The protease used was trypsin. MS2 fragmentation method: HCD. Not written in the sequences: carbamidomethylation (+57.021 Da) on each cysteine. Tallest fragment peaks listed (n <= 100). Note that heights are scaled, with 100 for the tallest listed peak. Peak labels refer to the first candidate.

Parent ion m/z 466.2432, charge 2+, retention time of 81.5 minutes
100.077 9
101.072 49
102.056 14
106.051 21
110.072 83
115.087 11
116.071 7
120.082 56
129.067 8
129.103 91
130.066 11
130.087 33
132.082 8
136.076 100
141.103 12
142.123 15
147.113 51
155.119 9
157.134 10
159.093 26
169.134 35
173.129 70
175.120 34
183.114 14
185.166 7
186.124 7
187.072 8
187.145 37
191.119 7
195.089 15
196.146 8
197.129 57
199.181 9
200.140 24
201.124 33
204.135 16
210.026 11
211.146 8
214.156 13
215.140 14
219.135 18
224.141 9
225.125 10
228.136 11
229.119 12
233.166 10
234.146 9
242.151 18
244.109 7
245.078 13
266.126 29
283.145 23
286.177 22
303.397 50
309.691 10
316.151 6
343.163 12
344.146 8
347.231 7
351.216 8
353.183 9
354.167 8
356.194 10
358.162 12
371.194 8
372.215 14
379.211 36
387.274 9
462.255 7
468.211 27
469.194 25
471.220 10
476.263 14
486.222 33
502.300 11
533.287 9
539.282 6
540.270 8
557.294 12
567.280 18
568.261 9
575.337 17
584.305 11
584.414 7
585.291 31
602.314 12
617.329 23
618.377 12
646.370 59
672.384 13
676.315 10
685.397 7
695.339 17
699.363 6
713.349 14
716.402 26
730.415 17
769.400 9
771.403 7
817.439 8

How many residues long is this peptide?
A total of 8 residues.

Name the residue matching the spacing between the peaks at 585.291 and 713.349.
Gap 128.058: glutamine (Q), residue mass 128.059.

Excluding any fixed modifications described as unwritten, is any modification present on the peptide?
No modification to report.

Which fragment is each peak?
101.072 a1; 102.056 imm(E); 106.051 y1; 201.124 y2-H2O; 214.156 a2; 219.135 y2; 224.141 b2-H2O; 225.125 b2-NH3; 242.151 b2; 353.183 b3-H2O; 354.167 b3-NH3; 371.194 b3; 468.211 b4-H2O; 469.194 b4-NH3; 486.222 b4; 557.294 a5; 567.280 b5-H2O; 568.261 b5-NH3; 585.291 b5; 695.339 b6-H2O; 713.349 b6

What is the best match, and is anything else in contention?
QLEDVQLS (0.99)

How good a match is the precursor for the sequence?
The error is +6.5 ppm relative to the theoretical m/z of 466.2402.

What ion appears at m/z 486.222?
That peak, m/z 486.222, is b4: the first 4 residues (QLED), charge 1+.

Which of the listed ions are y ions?
y1 and y2.